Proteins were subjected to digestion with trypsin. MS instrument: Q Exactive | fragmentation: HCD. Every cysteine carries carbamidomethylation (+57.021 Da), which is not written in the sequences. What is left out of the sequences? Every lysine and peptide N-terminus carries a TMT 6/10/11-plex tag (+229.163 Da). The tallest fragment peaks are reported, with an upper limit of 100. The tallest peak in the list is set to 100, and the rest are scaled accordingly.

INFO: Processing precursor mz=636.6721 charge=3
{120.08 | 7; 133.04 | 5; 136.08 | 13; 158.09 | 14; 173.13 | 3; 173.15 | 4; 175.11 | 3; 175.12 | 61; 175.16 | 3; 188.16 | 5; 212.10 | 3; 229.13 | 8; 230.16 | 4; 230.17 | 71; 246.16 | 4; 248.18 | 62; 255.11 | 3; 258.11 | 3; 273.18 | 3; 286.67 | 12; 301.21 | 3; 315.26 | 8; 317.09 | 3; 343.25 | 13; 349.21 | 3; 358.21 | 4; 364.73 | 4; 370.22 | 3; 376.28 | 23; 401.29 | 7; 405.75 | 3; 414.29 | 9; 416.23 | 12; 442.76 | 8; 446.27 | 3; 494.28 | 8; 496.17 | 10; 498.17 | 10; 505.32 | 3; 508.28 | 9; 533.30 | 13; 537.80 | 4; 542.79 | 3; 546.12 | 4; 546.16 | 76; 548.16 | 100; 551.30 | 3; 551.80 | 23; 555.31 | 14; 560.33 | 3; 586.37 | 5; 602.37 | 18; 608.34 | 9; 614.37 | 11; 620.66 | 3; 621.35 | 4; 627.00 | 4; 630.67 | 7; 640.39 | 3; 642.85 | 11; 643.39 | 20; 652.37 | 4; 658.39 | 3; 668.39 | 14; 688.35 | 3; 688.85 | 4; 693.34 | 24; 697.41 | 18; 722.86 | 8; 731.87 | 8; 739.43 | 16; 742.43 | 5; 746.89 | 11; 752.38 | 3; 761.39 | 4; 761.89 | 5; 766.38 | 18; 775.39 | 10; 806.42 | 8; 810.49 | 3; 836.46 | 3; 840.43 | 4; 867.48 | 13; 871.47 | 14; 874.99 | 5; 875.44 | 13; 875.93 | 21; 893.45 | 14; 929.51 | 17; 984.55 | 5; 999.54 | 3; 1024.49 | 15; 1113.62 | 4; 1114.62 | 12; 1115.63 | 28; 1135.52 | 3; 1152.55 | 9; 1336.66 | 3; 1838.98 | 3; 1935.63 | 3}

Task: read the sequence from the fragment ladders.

The neutral mass calculated from the precursor m/z 636.6721 and charge 3+ is 1906.994 Da.

Stepping through the y ions from the C-terminus, beginning from water plus a proton (19.018):
y1 175.12: +156.10 = R
y2 246.16: +71.04 = A
y4 446.27: +200.11 = a gap, perhaps L/I + S, or T + V
y5 533.30: +87.03 = S
y6 693.34: +160.04 = C(+57.02)
y7 806.42: +113.08 = L/I
y8 893.45: +87.03 = S
y9 1024.49: +131.04 = M
y10 1152.55: +128.06 = Q
y12 1336.66: +184.11 = a gap, perhaps A + L/I
Subtract the last y ion from the whole peptide (MH+): 571.34 = a gap, perhaps R + W, after taking off the terminal +229.16

Reading the b ions from the N-terminus, with a proton (1.007) as the start:
b1 301.21: +300.20 = A with the terminal +229.16
b2 416.23: +115.02 = D

Across the two ladders, b 416.23 to the complement of y 1336.66: 156.12 = R

What the steps support is ADR<gap 184.11>QMSLCS<gap 200.11>AR; they leave the rest open. Any L could be I.

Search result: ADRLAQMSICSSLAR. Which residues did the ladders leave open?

LA accounts for the 184.11 gap (calc. 184.121).
SL accounts for the 200.11 gap (calc. 200.116).
Peptide mass: 1906.992 Da (calculated).

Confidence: very strong, 99%
Peaks accounted for:
175.12: y1
246.16: y2
446.27: y4
533.30: y5
693.34: y6
806.42: y7
893.45: y8
1024.49: y9
1152.55: y10
1336.66: y12
746.89: y13²⁺
301.21: b1
416.23: b2
286.67: b3²⁺
442.76: b6²⁺
508.28: b7²⁺
551.80: b8²⁺
608.34: b9²⁺
688.35: b10²⁺
731.87: b11²⁺
775.39: b12²⁺
158.09: y1-NH3
229.13: y2-NH3
875.44: y8-H2O
1135.52: y10-NH3
555.31: b3-NH3
668.39: b4-NH3
739.43: b5-NH3
370.22: b5-NH3²⁺
867.48: b6-NH3
542.79: b8-H2O²⁺
722.86: b11-H2O²⁺
766.38: b12-H2O²⁺
630.67: precursor-H2O³⁺
133.04: imm. C(cam)
230.17: tag ion
688.85: b10²⁺+i